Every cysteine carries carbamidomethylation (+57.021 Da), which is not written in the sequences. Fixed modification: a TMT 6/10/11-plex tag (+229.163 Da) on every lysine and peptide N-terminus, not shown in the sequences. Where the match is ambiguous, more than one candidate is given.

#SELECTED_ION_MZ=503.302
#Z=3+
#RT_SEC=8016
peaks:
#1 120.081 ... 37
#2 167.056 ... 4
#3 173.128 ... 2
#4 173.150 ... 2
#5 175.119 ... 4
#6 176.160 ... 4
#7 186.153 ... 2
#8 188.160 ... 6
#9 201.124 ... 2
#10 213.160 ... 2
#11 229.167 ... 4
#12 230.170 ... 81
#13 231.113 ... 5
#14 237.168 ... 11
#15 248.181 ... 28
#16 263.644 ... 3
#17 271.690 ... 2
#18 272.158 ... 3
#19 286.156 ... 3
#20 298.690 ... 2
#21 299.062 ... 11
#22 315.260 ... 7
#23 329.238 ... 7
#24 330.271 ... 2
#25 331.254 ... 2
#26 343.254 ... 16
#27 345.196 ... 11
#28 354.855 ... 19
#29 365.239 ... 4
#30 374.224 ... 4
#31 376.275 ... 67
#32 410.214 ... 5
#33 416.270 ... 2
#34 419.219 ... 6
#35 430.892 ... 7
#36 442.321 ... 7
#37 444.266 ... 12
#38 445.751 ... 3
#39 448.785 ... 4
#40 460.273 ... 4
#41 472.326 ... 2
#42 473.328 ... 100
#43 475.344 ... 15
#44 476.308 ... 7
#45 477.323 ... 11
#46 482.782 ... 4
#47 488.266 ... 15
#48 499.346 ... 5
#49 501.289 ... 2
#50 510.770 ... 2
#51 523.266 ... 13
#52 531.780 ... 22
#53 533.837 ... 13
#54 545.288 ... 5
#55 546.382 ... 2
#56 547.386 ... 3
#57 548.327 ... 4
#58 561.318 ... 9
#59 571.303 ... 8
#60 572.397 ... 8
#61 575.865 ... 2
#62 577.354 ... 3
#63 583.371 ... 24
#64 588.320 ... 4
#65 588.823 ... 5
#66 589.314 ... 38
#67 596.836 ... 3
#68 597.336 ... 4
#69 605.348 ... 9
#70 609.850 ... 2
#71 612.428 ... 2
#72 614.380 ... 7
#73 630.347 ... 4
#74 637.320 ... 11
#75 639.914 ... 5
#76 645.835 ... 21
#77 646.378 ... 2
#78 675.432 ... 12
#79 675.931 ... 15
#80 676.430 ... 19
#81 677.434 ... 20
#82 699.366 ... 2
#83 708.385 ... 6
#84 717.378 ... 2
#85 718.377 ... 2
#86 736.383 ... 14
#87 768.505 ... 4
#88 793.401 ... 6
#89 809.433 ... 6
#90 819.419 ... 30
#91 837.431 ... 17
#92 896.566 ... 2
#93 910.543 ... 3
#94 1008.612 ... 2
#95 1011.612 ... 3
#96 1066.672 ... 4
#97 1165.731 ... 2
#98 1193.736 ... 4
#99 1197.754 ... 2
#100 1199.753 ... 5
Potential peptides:
- GSNTFTVVPK (very strong, 99%)
Mods: only the fixed ones | Elemental formula: C63[13C]8H116N14[15N]2O19 | Theoretical neutral mass: 1506.8812 Da | Intensity explained: 46% | Bond coverage: 8 of 9 | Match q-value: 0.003 | Order not shown by the fragments: G1-S2
Fragment annotation: 120.081: imm. F | 230.170: intact tag | 237.168: y2++ | 374.224: b2 | 376.275: y1 | 460.273: a3 | 473.328: y2 | 488.266: b3 | 561.318: a4 | 571.303: b4-H2O | 572.397: y3 | 589.314: b4 | 708.385: a5 | 718.377: b5-H2O | 736.383: b5 | 809.433: a6 | 819.419: b6-H2O | 837.431: b6

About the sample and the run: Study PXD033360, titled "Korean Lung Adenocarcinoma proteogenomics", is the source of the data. Material from Homo sapiens was analysed. Sample conditions: material: lung tissue; clinical group: never-smoker lung adenocarcinoma without EGFR or ALK alteration; extract: tryptic peptides, high-pH reversed-phase fraction, global proteome; fraction: 14. enzyme=trypsin. The spectra come from Q Exactive, and fragmentation was by HCD.